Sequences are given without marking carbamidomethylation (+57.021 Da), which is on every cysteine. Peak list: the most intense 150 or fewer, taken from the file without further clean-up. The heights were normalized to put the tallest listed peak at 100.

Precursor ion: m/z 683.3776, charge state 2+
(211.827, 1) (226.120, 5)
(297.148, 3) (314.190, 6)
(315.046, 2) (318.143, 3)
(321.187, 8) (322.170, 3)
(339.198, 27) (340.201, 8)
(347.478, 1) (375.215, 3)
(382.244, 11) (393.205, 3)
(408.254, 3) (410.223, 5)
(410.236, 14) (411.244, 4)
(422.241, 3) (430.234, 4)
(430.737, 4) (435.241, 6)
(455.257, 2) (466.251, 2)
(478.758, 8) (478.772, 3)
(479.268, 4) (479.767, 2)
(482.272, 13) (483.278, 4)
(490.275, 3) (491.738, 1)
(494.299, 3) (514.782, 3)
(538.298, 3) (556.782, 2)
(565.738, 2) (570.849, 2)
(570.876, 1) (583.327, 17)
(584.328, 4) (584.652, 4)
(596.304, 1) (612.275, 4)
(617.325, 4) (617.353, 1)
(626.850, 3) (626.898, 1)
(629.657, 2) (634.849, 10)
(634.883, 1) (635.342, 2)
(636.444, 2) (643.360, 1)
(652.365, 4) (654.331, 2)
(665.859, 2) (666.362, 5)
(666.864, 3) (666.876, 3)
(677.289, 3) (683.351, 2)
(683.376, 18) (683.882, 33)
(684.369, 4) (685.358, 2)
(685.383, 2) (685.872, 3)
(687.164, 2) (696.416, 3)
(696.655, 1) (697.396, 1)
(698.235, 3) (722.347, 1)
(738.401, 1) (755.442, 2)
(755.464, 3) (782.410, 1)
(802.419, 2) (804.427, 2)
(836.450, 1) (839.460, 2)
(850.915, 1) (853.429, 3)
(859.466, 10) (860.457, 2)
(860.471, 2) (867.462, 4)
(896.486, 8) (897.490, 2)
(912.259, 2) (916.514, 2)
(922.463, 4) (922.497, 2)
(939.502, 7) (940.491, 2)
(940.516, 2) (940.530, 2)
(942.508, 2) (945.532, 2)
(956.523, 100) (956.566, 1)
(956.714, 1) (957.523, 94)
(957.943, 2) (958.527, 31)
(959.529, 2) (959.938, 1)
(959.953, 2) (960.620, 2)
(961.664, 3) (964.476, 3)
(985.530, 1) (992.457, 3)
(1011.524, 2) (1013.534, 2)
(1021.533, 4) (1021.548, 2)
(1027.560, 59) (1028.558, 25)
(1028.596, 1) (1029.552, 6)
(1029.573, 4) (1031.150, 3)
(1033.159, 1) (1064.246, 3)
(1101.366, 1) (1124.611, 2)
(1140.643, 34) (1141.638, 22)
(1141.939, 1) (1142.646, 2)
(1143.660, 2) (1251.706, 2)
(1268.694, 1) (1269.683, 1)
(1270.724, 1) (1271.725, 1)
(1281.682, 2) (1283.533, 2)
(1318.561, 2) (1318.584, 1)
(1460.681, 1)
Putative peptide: PQIAPYLTHGIR
Match probability: 99%
Lower-ranked matches: none close
Mass error: -11.6 ppm; Bonds covered: 9 of 11; Peptide ends: one end was not made by the enzyme
Fragment annotation: b2 at 226.120, b3-H2O at 321.187, b3-NH3 at 322.170, b3 at 339.198, b3 13C at 340.201, a4 at 382.244, b4-NH3 at 393.205, b4 at 410.236, y7 2+ at 430.234, y7 2+ 13C at 430.737, y8 2+ at 478.772, y4 at 482.272, y4 13C at 483.278, b5-NH3 at 490.275, y5 at 583.327, y5 13C at 584.328, y11 2+ at 634.849, parent 2+ at 683.376, y6 at 696.416, y7 at 859.466, y7 13C at 860.471, b8-NH3 at 867.462, y8-NH3 at 939.502, y8 at 956.523, y8 13C at 957.523, y8 13C2 at 958.527, y8 13C3 at 959.529, b9 at 1021.548, y9 at 1027.560, y9 13C at 1028.558, y10 at 1140.643, y10 13C at 1141.638, y10 13C2 at 1142.646, y11-NH3 at 1251.706, y11 at 1268.694

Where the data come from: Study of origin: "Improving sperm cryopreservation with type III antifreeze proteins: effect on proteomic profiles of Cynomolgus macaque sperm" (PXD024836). Sample conditions: organism: Macaca fascicularis; material: sperm. Enzyme used for proteolysis: trypsin. Acquisition was done on timsTOF Pro.